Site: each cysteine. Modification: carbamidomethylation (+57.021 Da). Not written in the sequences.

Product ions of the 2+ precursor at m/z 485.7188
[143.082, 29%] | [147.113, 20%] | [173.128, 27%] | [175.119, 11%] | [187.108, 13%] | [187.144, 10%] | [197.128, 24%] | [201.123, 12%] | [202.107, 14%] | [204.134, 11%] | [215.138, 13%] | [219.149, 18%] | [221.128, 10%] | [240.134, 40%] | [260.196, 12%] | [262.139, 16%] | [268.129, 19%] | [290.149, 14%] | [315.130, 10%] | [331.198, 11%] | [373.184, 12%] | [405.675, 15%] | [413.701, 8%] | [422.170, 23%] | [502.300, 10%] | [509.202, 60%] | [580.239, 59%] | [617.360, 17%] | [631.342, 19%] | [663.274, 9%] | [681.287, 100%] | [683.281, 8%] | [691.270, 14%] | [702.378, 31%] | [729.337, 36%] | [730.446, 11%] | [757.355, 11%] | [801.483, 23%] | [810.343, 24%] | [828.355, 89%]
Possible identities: {"(carb)-VFTASCDK": "99%"}
Chemical formula: C40H63N11O15S | Precursor mass error: +0.5 ppm | Explained intensity: 52% | Bonds covered: 7 of 7 | Protein: mRNA export factor RAE1 (RAE1, P78406) | Protein positions: 101-108 | Order taken from the database: none
Fragment ions: 147.11 y1, 262.14 y2, 422.17 y3, 509.20 y4, 580.24 y5, 681.29 y6, 828.36 y7, 143.08 b1, 290.15 b2, 663.27 y6-H2O, 810.34 y7-H2O, 405.68 y7-H2O^2, 373.18 b3-H2O

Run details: The sample under study is from Homo sapiens. Conditions of this sample: strain: NB4; material: cells; medium: RPMI-1640; method: label-free nanoLC-MS/MS, Q Exactive, Top10 HCD. Protein cleavage by trypsin. How were the ions fragmented? By HCD.